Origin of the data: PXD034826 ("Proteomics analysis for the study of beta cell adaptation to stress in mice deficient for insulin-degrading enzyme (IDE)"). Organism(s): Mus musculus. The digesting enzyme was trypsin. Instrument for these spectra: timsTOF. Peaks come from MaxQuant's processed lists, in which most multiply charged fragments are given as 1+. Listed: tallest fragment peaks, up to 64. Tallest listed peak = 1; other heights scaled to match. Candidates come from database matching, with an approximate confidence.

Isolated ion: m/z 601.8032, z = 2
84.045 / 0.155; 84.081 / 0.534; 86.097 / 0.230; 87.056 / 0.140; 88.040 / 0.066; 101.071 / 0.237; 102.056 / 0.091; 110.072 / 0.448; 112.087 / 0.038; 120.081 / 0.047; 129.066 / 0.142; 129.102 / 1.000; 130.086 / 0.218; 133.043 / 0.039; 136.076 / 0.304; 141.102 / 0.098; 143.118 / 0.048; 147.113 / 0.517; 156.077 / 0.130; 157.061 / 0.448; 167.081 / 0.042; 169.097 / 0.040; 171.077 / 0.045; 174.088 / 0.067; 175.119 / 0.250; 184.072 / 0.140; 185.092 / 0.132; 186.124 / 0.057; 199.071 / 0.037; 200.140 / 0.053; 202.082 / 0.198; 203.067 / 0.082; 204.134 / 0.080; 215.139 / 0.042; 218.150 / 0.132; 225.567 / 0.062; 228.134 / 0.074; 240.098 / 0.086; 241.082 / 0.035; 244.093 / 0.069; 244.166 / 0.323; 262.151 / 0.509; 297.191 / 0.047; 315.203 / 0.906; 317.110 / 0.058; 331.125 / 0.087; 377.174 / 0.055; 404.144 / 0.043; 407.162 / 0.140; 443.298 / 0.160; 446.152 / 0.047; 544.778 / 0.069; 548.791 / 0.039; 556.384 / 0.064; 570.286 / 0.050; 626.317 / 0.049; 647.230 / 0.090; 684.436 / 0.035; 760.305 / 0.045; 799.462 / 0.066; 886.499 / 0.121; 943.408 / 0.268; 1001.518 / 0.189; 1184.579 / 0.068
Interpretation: (cam)-GSDSDQLKPAK
Probability: 90%
Lower-ranked matches: none
PTMs: carbamidomethylation on the N-terminus
Chemical formula: C49H83N15O20
Bonds covered: 10 of 10
Protein: Electron transfer flavoprotein-ubiquinone oxidoreductase, mitochondrial (Etfdh, Q921G7)
Residues: 489-499
Organism: Mus musculus
Observed mass: 1201.592 Da
Annotated peaks: 84.045 = Q-NH3 immonium; 84.081 = K-NH3 immonium; 86.097 = L/I immonium; 87.056 = a(1); 88.040 = D immonium; 101.071 = Q immonium; 129.102 = y(1)-H2O; 130.086 = y(1)-NH3; 147.113 = y(1); 174.088 = a(2); 184.072 = b(2)-H2O; 200.140 = y(2)-H2O; 202.082 = b(2); 218.150 = y(2); 297.191 = y(3)-H2O; 315.203 = y(3); 317.110 = b(3); 331.125 = int(SDQ); 404.144 = b(4); 443.298 = y(4); 446.152 = int(DSDQ); 544.778 = y(10)++; 556.384 = y(5); 647.230 = b(6); 684.436 = y(6); 760.305 = b(7); 799.462 = y(7); 886.499 = y(8); 1001.518 = y(9)